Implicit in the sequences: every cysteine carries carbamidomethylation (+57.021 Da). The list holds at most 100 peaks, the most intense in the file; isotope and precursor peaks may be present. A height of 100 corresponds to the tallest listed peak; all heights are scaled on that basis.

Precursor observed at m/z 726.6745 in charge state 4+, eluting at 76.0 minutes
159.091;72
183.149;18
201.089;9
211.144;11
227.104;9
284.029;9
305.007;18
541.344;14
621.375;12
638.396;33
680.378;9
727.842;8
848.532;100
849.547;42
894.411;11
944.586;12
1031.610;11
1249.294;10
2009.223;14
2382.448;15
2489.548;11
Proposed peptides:
1. IPLTLVHAVSPEVATWLEVPLPPGVLR (60%)
Neutral mass: 2902.669 Da
Labelled peaks:
159.09 immonium W
183.15 a2
211.14 b2
227.10 internal PE
541.34 y5
621.38 y6-17
638.40 y6
848.53 y8
944.59 b9

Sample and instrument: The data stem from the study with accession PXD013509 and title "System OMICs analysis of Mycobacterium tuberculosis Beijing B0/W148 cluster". This one is from Mycobacterium tuberculosis. Conditions of this sample: material: cells; medium: Middlebrook 7H9 with OADC; extract: whole-cell lysate, in-gel trypsin digest. The proteins underwent trypsin digestion. Instrument: Q Exactive.